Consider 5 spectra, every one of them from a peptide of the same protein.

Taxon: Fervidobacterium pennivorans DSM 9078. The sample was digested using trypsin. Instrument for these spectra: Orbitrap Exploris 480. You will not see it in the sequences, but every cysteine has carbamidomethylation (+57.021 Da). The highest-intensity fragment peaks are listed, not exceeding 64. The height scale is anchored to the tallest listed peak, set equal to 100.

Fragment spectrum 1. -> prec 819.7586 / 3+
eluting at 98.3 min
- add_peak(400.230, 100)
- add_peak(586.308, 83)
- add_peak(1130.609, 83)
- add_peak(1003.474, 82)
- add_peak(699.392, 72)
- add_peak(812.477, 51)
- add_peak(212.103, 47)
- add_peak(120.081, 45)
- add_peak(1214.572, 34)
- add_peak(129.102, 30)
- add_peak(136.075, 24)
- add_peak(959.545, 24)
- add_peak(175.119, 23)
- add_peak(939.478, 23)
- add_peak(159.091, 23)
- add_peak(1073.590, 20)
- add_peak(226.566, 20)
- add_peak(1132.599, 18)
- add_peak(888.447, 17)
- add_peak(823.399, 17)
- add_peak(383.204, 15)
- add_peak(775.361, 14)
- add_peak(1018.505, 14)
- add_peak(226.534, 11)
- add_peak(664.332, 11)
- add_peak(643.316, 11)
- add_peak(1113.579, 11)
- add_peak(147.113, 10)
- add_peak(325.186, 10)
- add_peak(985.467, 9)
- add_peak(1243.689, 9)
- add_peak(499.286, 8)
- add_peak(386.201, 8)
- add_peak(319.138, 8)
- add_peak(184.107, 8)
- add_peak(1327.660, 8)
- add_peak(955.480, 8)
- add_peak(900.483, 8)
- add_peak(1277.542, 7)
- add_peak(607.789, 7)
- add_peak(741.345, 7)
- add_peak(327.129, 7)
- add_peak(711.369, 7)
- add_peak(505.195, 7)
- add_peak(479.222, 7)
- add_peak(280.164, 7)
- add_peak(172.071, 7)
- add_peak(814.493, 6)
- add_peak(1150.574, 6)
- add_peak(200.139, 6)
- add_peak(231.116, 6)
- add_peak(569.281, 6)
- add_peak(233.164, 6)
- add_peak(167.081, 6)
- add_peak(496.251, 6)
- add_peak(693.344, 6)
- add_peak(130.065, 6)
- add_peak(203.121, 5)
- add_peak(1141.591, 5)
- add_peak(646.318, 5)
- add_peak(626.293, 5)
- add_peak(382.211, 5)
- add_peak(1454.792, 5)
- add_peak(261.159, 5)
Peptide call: KAADLM[Oxidation]ELDPNIGNFLLWPQR (99%)
Assigned peaks: Imm-F at 120.081 | Imm-W at 159.091 | int(GN) at 172.071 | y1 at 175.119 | int(PN-CO) at 184.107 | b2 at 200.139 | int(PN) at 212.103 | int(FL-CO) at 233.164 | int(FL) at 261.159 | int(GNF) at 319.138 | int(PNI) at 325.186 | int(DPN) at 327.129 | y3-NH3 at 383.204 | b4 at 386.201 | y3 at 400.230 | int(PNIGN) at 496.251 | b5 at 499.286 | int(DLM[Oxidation]E) at 505.195 | y4-NH3 at 569.281 | y4 at 586.308 | b11^2+ at 607.789 | int(PNIGNF) at 643.316 | b6 at 646.318 | b12^2+ at 664.332 | y5 at 699.392 | b7-CH4SO at 711.369 | b14-NH3^2+ at 741.345 | b7 at 775.361 | y6 at 812.477 | b15^2+ at 823.399 | b8 at 888.447 | b9-CH4SO at 939.478 | y7 at 959.545 | b9-H2O at 985.467 | b9 at 1003.474 | y8 at 1073.590 | y9-NH3 at 1113.579 | y9 at 1130.609 | b11-CH4SO at 1150.574 | b11 at 1214.572 | y10 at 1243.689 | b12 at 1327.660 | y12 at 1454.792

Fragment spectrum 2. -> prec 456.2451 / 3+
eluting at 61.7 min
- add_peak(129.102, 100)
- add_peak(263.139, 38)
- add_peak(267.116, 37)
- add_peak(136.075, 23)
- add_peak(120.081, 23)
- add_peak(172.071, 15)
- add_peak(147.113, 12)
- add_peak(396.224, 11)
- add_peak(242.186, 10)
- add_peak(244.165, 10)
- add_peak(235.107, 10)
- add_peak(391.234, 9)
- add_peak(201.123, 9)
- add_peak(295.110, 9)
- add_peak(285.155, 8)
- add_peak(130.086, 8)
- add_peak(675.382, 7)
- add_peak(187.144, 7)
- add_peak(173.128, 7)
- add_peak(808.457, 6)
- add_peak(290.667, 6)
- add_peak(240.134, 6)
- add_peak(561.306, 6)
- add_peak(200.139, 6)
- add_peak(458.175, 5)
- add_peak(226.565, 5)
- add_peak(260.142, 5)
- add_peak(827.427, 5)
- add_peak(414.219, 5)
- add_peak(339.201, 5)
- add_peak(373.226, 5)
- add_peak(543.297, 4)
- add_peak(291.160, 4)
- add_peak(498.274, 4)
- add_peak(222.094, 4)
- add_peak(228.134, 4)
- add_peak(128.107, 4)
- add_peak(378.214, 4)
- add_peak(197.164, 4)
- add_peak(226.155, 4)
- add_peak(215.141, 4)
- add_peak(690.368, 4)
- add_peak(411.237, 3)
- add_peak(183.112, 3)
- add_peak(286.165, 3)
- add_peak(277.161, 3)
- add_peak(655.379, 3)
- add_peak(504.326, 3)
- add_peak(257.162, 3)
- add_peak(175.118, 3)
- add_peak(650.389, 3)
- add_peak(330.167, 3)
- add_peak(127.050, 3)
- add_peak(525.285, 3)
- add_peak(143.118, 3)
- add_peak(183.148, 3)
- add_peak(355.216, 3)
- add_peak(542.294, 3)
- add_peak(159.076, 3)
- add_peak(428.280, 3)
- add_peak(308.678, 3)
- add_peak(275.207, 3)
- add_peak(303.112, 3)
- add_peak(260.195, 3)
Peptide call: MKLSTMGNLKPF (99%)
Assigned peaks: Imm-F at 120.081 | b2 at 260.142 | y2 at 263.139 | b3-H2O at 355.216 | b3 at 373.226 | y3 at 391.234 | b5-H2O at 543.297 | b5 at 561.306 | y6 at 675.382

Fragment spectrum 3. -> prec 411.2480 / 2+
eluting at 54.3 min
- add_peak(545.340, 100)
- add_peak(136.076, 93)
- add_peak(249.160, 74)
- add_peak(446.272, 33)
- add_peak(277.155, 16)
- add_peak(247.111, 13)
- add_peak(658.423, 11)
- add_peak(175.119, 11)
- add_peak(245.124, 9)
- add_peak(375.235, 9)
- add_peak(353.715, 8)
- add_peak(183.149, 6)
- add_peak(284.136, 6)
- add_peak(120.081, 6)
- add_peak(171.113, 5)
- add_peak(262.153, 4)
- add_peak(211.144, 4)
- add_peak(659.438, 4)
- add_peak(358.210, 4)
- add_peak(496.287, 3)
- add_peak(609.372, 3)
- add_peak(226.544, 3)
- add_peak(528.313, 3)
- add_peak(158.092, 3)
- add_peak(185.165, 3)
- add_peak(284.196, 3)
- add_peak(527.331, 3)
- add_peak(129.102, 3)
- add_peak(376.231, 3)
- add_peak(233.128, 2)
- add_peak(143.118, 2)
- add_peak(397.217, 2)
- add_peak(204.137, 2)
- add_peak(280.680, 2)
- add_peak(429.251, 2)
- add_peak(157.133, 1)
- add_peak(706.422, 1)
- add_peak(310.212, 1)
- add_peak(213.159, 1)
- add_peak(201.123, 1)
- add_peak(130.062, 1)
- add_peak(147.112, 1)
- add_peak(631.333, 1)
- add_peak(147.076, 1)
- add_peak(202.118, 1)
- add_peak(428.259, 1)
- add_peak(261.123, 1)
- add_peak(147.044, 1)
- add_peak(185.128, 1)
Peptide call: YIVAISR (99%)
Assigned peaks: Imm-Y at 136.076 | int(VA-CO) at 143.118 | int(AI-CO) at 157.133 | y1-NH3 at 158.092 | int(VA) at 171.113 | y1 at 175.119 | int(AI) at 185.128 | int(IV-CO) at 185.165 | int(IS) at 201.123 | int(IV) at 213.159 | y2-NH3 at 245.124 | a2 at 249.160 | y2 at 262.153 | b2 at 277.155 | int(IVA) at 284.196 | b3-H2O at 358.210 | y3 at 375.235 | y4-H2O at 428.259 | b4-H2O at 429.251 | y4 at 446.272 | y5-H2O at 527.331 | y5-NH3 at 528.313 | y5 at 545.340 | y6 at 658.423

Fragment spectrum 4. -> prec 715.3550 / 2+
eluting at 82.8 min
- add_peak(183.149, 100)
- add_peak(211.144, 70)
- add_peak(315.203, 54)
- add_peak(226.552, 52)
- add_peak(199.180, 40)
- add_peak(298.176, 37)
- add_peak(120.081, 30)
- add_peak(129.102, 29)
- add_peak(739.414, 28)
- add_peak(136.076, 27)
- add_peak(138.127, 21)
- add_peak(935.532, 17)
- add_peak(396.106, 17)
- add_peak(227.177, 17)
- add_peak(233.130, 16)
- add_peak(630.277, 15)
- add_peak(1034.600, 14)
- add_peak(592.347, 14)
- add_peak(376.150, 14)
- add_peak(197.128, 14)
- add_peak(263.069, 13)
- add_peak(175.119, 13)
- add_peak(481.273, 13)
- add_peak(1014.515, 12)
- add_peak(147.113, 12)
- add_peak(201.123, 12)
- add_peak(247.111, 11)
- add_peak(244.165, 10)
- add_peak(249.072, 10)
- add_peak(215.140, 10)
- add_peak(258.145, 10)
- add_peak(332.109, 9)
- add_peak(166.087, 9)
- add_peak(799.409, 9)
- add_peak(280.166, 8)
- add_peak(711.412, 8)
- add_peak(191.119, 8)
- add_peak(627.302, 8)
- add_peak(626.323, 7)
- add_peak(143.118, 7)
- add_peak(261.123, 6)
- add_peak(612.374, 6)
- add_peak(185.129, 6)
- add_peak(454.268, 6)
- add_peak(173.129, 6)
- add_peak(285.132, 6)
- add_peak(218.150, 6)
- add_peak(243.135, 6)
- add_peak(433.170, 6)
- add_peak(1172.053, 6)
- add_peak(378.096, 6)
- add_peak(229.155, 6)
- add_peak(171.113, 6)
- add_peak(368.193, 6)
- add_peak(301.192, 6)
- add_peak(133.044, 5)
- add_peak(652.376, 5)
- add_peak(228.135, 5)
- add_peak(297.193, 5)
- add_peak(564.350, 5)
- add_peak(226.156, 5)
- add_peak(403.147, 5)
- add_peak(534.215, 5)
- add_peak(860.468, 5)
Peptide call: ILEVHFPVVM[Oxidation]DD (99%)
Assigned peaks: Imm-F at 120.081 | a2 at 199.180 | b2 at 227.177 | y2 at 249.072 | y3-CH4SO at 332.109 | y3-H2O at 378.096 | y3 at 396.106 | a5 at 564.350 | b5 at 592.347 | y6-CH4SO at 627.302 | b6 at 739.414 | b8 at 935.532 | b9 at 1034.600

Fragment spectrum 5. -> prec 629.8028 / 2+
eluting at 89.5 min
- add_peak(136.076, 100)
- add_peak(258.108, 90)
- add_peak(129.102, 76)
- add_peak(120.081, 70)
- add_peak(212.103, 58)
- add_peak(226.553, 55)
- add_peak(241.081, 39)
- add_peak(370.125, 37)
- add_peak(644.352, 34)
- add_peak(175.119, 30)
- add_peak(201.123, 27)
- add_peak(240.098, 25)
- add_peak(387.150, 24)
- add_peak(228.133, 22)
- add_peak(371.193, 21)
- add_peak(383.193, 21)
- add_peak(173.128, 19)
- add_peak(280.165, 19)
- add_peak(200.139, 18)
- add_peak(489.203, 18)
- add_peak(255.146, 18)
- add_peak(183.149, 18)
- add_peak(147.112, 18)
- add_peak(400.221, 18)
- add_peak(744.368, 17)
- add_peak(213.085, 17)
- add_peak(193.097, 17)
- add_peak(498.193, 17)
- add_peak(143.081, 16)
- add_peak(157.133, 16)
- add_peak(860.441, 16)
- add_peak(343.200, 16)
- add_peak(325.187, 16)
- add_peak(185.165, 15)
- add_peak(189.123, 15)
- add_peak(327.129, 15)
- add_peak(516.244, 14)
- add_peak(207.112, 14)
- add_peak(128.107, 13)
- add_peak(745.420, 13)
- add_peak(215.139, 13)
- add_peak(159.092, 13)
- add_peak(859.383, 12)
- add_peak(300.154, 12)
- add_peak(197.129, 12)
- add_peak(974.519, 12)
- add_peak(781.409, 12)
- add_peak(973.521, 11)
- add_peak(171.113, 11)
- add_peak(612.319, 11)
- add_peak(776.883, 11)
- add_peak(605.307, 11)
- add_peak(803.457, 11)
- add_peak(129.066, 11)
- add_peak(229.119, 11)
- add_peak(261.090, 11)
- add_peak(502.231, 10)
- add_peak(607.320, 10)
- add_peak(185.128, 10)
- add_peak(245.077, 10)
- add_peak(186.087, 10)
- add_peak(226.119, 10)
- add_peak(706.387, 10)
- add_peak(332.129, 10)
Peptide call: AADLMELDPNIG (99%)
Assigned peaks: b2 at 143.081 | y2-H2O at 171.113 | y2 at 189.123 | b3-H2O at 240.098 | b3 at 258.108 | a4 at 343.200 | b4 at 371.193 | y4-NH3 at 383.193 | y4 at 400.221 | b5 at 502.231 | b7 at 744.368 | b8 at 859.383

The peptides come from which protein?
Glutamate dehydrogenase (Ferpe_1357, H9UD41).

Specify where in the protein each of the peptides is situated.
MKLSTMGNLKPF (1-12), KAADLMELDPNIGNFLLWPQR (25-45), AADLMELDPNIG (26-37), ILEVHFPVVMDD (46-57), YIVAISR (408-414).

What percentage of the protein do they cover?
Of the 427 residues in the protein, the peptides cover 52, or 12%.